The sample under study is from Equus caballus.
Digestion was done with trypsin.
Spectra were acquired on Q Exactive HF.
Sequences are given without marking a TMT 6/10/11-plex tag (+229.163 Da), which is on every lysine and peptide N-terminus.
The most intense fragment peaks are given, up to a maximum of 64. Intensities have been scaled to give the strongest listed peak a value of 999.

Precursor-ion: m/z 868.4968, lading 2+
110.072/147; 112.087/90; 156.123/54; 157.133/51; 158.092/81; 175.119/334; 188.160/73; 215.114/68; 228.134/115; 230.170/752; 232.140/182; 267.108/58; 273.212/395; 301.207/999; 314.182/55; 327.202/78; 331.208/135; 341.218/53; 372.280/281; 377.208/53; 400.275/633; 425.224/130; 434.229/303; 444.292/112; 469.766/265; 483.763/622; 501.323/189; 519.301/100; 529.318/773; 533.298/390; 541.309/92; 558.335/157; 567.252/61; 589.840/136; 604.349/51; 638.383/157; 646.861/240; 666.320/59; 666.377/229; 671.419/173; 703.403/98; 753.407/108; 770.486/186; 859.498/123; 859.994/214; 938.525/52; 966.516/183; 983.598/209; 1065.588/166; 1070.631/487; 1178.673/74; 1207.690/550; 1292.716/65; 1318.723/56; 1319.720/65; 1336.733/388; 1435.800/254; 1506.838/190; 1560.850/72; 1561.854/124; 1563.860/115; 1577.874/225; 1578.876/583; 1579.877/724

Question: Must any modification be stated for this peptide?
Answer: None to report.

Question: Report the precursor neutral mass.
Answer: 1734.979 Da, from (m/z − 1.00728) × 2.

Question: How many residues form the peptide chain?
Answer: Number of residues: 14.

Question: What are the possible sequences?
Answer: {"AVEHSNVVINLVGR": "almost certain"}

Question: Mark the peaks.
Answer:
* 110.07 = immonium H
* 112.09 = immonium R-17
* 158.09 = y1-17
* 175.12 = y1
* 215.11 = y2-17
* 228.13 = internal IN
* 230.17 = tag ion
* 232.14 = y2
* 267.11 = internal EH
* 273.21 = a1
* 301.21 = b1
* 314.18 = y3-17
* 327.20 = internal VIN
* 331.21 = y3
* 341.22 = internal INL
* 372.28 = a2
* 400.28 = b2
* 444.29 = y4
* 483.76 = b7^2
* 501.32 = a3
* 529.32 = b3
* 533.30 = b8^2
* 541.31 = y5-17
* 558.34 = y5
* 589.84 = b9^2
* 604.35 = y11^2
* 638.38 = a4
* 646.86 = b10^2
* 666.38 = b4
* 671.42 = y6
* 703.40 = b11^2
* 753.41 = b5
* 770.49 = y7
* 859.50 = precursor-18^2
* 859.99 = precursor-17^2
* 938.53 = a7
* 966.52 = b7
* 983.60 = y9
* 1065.59 = b8
* 1070.63 = y10
* 1178.67 = b9
* 1207.69 = y11
* 1292.72 = b10
* 1318.72 = y12-18
* 1319.72 = y12-18+i
* 1336.73 = y12
* 1435.80 = y13

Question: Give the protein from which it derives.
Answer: NADH dehydrogenase [ubiquinone] 1 alpha subcomplex subunit 9, mitochondrial (K9K273), residues 119 to 132; it is shared, with other genes numbering 1.

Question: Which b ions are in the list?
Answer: b1, b2, b3, b4, b5, b7, b8, b9, b10 and b11.